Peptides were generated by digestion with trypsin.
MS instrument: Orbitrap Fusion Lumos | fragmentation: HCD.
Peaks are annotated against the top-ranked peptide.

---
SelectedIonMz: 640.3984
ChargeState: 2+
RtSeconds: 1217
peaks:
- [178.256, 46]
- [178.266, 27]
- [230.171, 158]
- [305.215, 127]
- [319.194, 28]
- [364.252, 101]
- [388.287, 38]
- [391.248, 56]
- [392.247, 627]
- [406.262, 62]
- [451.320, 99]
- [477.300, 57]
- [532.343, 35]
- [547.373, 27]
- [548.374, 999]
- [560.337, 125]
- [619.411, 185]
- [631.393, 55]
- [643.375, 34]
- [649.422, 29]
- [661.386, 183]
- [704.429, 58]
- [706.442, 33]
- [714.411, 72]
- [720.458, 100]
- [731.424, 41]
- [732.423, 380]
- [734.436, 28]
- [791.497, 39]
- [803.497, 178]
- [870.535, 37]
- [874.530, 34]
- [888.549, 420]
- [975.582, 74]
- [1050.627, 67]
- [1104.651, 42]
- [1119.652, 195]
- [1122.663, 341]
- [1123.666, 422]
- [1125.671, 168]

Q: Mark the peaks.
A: 451.320 y_1, 548.374 y_2, 619.411 y_3, 720.458 y_4, 791.497 y_5, 888.549 y_6, 392.247 b_1, 560.337 b_3, 661.386 b_4, 732.423 b_5, 870.535 y_6-H2O, 643.375 b_4-H2O, 714.411 b_5-H2O, 364.252 a_1, 532.343 a_3, 704.429 a_5, 631.393 prec-H2O²⁺, 305.215 cleaved tag

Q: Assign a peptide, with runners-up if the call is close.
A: [+304.2071]-SPATAPK[+304.2071] (0.90)

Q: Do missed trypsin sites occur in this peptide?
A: Missed cleavages: none.